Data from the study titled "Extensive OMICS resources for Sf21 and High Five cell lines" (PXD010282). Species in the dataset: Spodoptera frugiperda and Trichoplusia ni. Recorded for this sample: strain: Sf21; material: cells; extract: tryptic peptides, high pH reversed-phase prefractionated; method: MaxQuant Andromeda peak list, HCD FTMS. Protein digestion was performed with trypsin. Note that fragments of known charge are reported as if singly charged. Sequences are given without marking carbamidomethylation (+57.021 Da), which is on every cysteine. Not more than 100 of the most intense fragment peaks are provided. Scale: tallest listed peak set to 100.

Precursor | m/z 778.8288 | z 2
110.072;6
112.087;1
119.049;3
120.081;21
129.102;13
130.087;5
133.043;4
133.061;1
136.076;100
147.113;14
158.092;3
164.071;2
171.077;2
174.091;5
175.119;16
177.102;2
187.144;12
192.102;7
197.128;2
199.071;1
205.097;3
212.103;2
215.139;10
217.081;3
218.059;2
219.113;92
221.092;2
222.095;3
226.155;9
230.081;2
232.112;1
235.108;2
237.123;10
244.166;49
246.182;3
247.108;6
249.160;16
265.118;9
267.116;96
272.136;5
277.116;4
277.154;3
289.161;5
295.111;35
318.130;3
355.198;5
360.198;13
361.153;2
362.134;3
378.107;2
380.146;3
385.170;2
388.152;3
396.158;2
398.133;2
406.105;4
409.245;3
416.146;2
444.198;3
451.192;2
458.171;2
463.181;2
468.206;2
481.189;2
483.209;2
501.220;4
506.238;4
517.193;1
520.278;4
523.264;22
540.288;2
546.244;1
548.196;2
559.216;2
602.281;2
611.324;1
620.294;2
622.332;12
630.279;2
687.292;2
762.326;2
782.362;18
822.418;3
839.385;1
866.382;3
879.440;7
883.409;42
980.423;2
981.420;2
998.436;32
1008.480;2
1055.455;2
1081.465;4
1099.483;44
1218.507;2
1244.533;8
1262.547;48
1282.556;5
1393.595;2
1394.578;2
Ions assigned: 136.076 is immonium Y | 267.116 is a2 | 1262.547 is y10 | 1099.483 is y9 | 883.409 is y7 | 295.111 is b2 | 998.436 is y8 | 523.264 is y4 | 782.362 is y6 | 175.119 is y1 | 360.198 is y3 | 622.332 is y5 | 237.123 is internal-YT-CO | 265.118 is internal-YT | 1244.533 is y10-H2O | 247.108 is internal-YT-H2O | 289.161 is y2 | 272.136 is y2-NH3 | 133.043 is immonium C(cam) | 506.238 is y4-NH3 | 1081.465 is y9-H2O | 217.081 is internal-TD | 380.146 is internal-YTD | 866.382 is y7-NH3 | 362.134 is internal-YTD-H2O | 318.130 is internal-TDT | 158.092 is y1-NH3 | 361.153 is internal-TCV | 458.171 is b3 | 559.216 is b4 | 235.108 is internal-YA | 396.158 is internal-MYT | 1393.595 is y11 | 481.189 is internal-YTDT | 980.423 is y8-H2O | 199.071 is internal-TD-H2O | 112.087 is immonium R-NH3
Sequence: YMYTDTCVYANR
Confidence in the match: very strong
Molecular formula: C67H97N17O22S2 | Calculated monoisotopic mass: 1555.6436 Da | Share of listed intensity explained: 60% | Cleavages seen: 11 of 11 | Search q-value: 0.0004 | Measured neutral mass: 1555.643 Da | Order not shown by the fragments: none